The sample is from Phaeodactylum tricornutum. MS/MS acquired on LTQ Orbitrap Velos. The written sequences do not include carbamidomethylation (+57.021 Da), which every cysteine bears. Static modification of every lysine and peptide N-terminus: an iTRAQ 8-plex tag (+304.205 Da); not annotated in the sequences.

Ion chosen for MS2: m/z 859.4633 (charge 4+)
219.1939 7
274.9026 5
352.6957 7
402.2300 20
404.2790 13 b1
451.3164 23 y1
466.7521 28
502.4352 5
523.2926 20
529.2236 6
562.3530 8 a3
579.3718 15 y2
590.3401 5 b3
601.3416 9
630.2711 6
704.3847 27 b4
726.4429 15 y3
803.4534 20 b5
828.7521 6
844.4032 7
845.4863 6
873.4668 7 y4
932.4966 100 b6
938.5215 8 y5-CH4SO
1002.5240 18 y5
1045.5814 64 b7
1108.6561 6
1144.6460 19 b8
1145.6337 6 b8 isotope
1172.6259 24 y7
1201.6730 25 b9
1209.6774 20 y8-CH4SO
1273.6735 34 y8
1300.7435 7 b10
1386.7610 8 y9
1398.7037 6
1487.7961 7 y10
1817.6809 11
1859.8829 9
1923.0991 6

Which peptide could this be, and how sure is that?
1) VGENVEIVGVTDTQTTTITGIEM[Oxidation]FQK 0.99